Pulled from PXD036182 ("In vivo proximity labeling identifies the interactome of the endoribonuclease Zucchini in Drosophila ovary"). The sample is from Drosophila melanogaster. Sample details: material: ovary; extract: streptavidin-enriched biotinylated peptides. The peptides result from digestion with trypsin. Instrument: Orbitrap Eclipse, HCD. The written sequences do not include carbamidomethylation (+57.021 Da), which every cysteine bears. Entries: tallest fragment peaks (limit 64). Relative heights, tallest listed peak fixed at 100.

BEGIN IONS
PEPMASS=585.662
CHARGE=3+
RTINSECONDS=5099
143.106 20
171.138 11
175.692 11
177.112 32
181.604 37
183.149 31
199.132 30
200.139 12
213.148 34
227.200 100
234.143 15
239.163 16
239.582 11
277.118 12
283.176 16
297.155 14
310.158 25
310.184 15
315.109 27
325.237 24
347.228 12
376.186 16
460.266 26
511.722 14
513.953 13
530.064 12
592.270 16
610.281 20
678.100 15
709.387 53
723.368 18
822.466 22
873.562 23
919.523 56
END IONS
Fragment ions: 234.143: y2, 347.228: y3, 709.387: y6, 822.466: y7, 919.523: y8, 460.266: y8 2+, 723.368: b6, 376.186: int FEV
Likeliest peptide: ISFEVFLPIYQAISK
Probability: 90%
Calculated mass: 1753.9655 Da; Intensity explained: 27%; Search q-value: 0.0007; Protein match: Myosin-2 essential light chain (Mlc-c, P54357); Protein positions: 61-75